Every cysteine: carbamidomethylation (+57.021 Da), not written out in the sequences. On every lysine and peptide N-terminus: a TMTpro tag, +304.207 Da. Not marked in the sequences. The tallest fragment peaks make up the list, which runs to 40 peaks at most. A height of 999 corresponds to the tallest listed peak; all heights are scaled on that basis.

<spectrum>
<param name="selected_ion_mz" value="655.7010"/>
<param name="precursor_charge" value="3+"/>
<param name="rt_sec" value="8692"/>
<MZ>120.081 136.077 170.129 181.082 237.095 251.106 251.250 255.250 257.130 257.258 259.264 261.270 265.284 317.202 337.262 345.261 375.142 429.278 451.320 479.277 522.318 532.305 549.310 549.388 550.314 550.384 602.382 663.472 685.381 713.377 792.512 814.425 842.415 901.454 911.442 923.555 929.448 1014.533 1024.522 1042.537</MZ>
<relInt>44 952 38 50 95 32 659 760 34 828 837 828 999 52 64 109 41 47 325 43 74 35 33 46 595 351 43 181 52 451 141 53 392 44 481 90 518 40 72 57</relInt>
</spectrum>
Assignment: SSAYESLMEIVK
Posterior probability: 99%
Mods: only the fixed ones
Chemical formula: C75[13C]14H147N15[15N]4O27S
Error: +1.3 ppm
Cleavages seen: 10 of 11
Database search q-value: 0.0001
Measured neutral mass: 1964.081 Da
Order not fixed by the main ion series: S1-S2
Peak assignments:
Imm-Y	136.08
y1	451.32
b2	479.28
a3	522.32
b3-H2O	532.31
b3	550.31
y2	550.38
y3	663.47
a4	685.38
b4	713.38
y4	792.51
a5	814.43
b5	842.42
a6	901.45
b6-H2O	911.44
y5	923.56
b6	929.45
a7	1014.53
b7-H2O	1024.52
b7	1042.54

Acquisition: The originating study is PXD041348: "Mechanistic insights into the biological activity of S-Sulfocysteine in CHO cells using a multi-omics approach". Sample from Cricetulus griseus. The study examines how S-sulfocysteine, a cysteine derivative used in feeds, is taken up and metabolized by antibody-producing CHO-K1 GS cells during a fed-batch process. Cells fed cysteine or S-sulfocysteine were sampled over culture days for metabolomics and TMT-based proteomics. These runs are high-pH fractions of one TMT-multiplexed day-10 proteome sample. Proteins were digested with trypsin. Source instrument: timsTOF Pro.